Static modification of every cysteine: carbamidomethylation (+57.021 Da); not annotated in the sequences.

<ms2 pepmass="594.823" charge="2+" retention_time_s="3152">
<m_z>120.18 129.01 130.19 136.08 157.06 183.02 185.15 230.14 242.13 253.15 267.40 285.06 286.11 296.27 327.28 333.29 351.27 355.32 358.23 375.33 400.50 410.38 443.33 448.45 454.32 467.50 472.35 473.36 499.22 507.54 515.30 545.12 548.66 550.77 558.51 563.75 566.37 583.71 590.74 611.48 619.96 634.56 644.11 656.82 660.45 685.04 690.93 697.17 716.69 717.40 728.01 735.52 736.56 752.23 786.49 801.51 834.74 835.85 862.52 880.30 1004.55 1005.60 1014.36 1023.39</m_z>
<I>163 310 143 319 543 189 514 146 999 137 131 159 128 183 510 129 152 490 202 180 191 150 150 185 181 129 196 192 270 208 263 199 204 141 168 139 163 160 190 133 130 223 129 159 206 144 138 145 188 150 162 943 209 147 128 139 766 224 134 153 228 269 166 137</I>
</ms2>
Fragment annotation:
  375.33 y(3) +EAR
  634.56 y(5) +QM
  735.52 y(6) +T
  834.74 y(7) +V
  1004.55 y(9) +GL
  185.15 b(2) +LA
  242.13 b(3) +G
  355.32 b(4) +L
  454.32 b(5) +V
  358.23 y(3)-NH3
  717.40 y(6)-H2O
  327.28 a(4)
  157.06 a(2) or y(1)-H2O
  736.56 y(6) 13C
  835.85 y(7) 13C
Sequence: LAGLVTQMEAR - 99%
Formula: C50H89N15O16S | Monoisotopic mass: 1187.6332 Da | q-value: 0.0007 | Observed mass: 1187.631 Da | Stretches of unproven order: L1-A2, Q7-M8, E9-R11

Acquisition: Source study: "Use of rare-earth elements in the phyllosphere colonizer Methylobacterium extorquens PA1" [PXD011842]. The material is from Methylorubrum extorquens PA1. Recorded for this sample: strain: PA1; material: bacterial cells. Peptides were produced with trypsin as the protease. Instrument: Orbitrap Fusion; fragmentation: HCD. Fragments were measured at unit resolution, so match them within 0.5 m/z.